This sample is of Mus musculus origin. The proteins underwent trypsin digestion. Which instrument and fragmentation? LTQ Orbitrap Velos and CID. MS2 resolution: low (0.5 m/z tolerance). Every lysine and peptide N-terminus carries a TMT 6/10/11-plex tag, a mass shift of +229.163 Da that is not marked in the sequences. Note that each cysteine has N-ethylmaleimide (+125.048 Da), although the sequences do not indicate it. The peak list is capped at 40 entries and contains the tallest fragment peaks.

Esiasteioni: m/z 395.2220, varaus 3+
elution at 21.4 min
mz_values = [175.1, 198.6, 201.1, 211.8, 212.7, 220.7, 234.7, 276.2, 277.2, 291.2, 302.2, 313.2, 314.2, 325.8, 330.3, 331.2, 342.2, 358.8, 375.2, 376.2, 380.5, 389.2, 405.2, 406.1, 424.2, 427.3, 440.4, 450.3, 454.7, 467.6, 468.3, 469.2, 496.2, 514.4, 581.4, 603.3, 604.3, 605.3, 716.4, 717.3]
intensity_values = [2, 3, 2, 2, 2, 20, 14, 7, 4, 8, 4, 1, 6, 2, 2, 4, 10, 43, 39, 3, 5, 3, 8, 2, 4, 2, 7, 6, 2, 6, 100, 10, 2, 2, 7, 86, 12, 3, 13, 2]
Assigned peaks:
175.1 y1 +R
276.2 y2 +T
375.2 y3 +V
603.3 y4 +C
302.2 y4(2+)
716.4 y5 +I
358.8 y5(2+)
331.2 b1 +T
468.3 b2 +H
234.7 b2(2+)
581.4 b3 +I
291.2 b3(2+)
405.2 b4(2+) +C
450.3 b2-18
376.2 y3 M+1
469.2 b2 M+1
604.3 y4 M+1
717.3 y5 M+1
Peptide: THICVTR
P(correct): 99%
Other contenders: nothing close
Modifications: only the fixed ones
Elemental formula: C48[13C]4H87N14[15N]O14S
Theoretical neutral mass: 1182.6382 Da
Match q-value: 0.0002
Protein's organism: Mus musculus
Neutral mass: 1182.644 Da
Residues the ladder does not order: none